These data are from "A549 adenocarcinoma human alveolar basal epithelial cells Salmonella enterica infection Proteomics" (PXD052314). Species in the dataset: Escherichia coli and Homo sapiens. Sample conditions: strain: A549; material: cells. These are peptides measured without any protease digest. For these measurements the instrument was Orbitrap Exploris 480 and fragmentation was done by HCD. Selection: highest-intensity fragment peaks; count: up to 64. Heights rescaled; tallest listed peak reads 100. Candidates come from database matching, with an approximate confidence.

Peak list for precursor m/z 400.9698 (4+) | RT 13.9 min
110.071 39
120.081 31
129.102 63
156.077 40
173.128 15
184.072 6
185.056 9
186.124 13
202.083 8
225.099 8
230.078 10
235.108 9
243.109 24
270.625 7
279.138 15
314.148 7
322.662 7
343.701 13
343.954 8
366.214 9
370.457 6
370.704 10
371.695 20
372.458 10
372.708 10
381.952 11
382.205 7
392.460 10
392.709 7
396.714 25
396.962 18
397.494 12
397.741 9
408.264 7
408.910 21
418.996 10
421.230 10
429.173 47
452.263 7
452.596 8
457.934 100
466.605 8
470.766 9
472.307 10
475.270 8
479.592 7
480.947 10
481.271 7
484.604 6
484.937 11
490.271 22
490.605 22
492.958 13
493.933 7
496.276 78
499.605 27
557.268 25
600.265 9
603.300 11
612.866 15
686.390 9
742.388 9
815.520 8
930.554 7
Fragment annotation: {"Imm-H": 110.071, "Imm-F": 120.081, "y1": 156.077, "int(GK)": 186.124, "a2": 202.083, "y2-H2O": 225.099, "b2": 230.078, "y2": 243.109, "y5-NH3 2+": 270.625, "y5 2+": 279.138, "b5-NH3 2+": 322.662, "y12 4+": 343.701, "y12 4+ M+1": 343.954, "y10 3+": 366.214, "y7 2+": 371.695, "y13 4+": 372.458, "y13 4+ M+1": 372.708, "parent-NH3 4+": 396.714, "parent-NH3 4+ M+1": 396.962, "y11 3+": 408.910, "y8 2+": 421.230, "y4": 429.173, "y12 3+": 457.934, "y9 2+": 470.766, "y13 3+": 496.276, "y5": 557.268, "y11 2+": 612.866, "y12 2+": 686.390, "y7": 742.388}
Ranked matches:
1. NDFKRVVGKKGESH (prob. 0.99)
Mods: none | Chemical formula: C69H113N23O21 | Error: +1.2 ppm | Explained intensity: 61% | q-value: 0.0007 | Protein match: Thioredoxin-like protein 1 (TXNL1, O43396) | Location: 276-289 | Neutral mass: 1599.850 Da